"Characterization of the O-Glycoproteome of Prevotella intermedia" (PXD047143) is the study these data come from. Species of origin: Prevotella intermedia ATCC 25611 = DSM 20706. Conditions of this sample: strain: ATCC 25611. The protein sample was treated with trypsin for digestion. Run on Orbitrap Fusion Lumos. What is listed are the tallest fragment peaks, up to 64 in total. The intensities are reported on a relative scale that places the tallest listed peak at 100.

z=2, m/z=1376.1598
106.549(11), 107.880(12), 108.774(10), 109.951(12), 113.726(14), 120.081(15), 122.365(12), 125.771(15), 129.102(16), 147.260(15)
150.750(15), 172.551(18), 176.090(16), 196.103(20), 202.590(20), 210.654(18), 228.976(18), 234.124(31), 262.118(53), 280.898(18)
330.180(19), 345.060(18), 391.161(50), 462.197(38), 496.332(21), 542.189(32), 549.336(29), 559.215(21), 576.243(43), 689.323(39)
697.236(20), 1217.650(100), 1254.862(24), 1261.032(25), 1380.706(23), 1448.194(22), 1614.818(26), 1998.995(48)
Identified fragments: 120.081: imm F; 129.102: y1-18; 234.124: a2; 262.118: b2; 391.161: b3; 462.197: b4; 549.336: y5; 559.215: b5-17; 576.243: b5; 689.323: b6; 1217.650: y12; 1380.706: y13; 1614.818: y15; 1998.995: y19-64
Ranking: {"NFEANIPM[Oxidation]GFFSYPVSQAADIAAFK": "90%"}
Theoretical neutral mass: 2750.3050 Da
Share of listed intensity explained: 56%
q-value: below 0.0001
Measured neutral mass: 2750.305 Da
Order taken from the database: N1-F2, P7-F10, F11-S12, P14-D20, I21-K25